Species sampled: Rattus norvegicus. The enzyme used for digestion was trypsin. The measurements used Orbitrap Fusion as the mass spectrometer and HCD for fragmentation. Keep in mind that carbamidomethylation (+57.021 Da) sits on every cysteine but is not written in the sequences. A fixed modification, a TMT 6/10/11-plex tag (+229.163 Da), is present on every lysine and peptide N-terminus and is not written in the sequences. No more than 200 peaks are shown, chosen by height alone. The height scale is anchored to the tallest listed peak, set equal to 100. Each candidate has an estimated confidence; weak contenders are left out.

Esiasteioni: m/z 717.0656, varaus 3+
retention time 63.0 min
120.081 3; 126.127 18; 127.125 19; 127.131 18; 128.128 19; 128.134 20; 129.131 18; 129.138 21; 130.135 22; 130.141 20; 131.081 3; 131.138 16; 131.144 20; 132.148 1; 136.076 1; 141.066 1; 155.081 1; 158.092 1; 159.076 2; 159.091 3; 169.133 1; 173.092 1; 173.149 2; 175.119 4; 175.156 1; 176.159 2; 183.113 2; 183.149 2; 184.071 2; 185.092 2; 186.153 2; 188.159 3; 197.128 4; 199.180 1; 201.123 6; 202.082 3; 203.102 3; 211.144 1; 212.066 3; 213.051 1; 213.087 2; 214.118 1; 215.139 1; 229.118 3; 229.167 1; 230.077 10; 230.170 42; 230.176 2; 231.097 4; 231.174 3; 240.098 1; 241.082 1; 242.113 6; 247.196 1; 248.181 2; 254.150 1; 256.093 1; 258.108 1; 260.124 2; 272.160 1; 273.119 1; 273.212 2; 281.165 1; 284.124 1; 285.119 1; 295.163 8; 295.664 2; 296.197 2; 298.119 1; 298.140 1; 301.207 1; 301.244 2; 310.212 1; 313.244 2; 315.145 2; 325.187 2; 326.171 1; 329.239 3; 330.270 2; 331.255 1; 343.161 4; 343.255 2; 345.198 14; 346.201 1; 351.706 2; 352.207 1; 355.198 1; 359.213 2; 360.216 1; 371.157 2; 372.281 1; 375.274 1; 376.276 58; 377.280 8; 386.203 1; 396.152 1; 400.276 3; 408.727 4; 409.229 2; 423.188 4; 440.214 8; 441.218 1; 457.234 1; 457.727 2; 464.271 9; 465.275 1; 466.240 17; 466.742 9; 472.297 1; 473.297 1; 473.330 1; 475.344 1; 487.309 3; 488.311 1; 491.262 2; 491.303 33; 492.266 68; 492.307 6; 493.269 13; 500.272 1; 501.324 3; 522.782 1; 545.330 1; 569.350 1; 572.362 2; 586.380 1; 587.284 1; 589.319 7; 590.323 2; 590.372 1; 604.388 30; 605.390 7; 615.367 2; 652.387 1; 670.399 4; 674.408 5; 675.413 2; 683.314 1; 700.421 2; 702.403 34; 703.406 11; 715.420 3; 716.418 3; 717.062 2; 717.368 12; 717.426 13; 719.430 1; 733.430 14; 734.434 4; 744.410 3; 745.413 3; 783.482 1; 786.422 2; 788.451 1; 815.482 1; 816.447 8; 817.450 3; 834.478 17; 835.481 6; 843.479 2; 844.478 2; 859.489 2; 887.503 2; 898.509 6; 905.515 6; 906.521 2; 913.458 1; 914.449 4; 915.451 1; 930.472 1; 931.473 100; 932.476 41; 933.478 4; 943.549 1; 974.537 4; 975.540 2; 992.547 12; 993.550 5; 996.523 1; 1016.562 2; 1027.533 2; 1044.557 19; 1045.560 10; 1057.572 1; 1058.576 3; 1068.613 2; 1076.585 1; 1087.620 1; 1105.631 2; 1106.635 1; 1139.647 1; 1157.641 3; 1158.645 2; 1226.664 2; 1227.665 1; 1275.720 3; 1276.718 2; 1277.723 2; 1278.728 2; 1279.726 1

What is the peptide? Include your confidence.
1. DFPLNDLLSATELDK (0.99)

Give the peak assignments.
376.276 y1, 491.303 y2, 604.388 y3, 733.430 y4, 834.478 y5, 905.515 y6, 992.547 y7, 1105.631 y8, 345.198 b1, 492.266 b2, 589.319 b3, 702.403 b4, 816.447 b5, 931.473 b6, 1044.557 b7, 1157.641 b8, 473.297 y2-H2O, 586.380 y3-H2O, 715.420 y4-H2O, 887.503 y6-H2O, 974.537 y7-H2O, 1087.620 y8-H2O, 913.458 b6-H2O, 914.449 b6-NH3, 1027.533 b7-NH3, 1226.664 b9-H2O, 464.271 a2, 674.408 a4, 788.451 a5, 1016.562 a7, 717.062 p^3+, 131.081 internal-SA-CO, 141.066 internal-SA-H2O, 155.081 internal-AT-H2O, 159.076 internal-SA, 173.092 internal-AT, 183.113 internal-LS-H2O, 183.149 internal-PL-CO, 201.123 internal-LS, 202.082 internal-ND-CO, 203.102 internal-TE-CO, 211.144 internal-PL, 213.087 internal-TE-H2O, 229.118 internal-DL, 230.077 internal-ND, 231.097 internal-TE, 242.113 internal-SAT-H2O, 254.150 internal-LSA-H2O, 260.124 internal-SAT, 272.160 internal-LSA, 325.187 internal-PLN, 343.161 internal-LND, 440.214 internal-PLND, 120.081 immonium F, 230.170 cleaved tag, 126.127 reporter ion, 127.125 reporter ion, 127.131 reporter ion, 128.128 reporter ion, 128.134 reporter ion, 129.131 reporter ion, 129.138 reporter ion, 130.135 reporter ion, 130.141 reporter ion, 131.138 reporter ion, 131.144 reporter ion, 132.148 reporter ion isotope, 231.174 cleaved tag isotope, 346.201 b1 isotope, 377.280 y1 isotope, 441.218 internal-PLND isotope, 465.275 a2 isotope, 492.307 y2 isotope, 493.269 b2 isotope, 590.323 b3 isotope, 605.390 y3 isotope, 675.413 a4 isotope, 703.406 b4 isotope, 734.434 y4 isotope, 817.450 b5 isotope, 835.481 y5 isotope, 906.521 y6 isotope, 915.451 b6-NH3 isotope, 932.476 b6 isotope, 933.478 b6 2nd isotope, 975.540 y7-H2O isotope, 993.550 y7 isotope, 1045.560 b7 isotope, 1106.635 y8 isotope, 1158.645 b8 isotope, 1227.665 b9-H2O isotope

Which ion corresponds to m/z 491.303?
The peak at m/z 491.303 is the ion y2, which here means the last 2 residues (DK), charge 1+.

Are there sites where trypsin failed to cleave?
None.

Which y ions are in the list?
y1, y2, y3, y4, y5, y6, y7 and y8.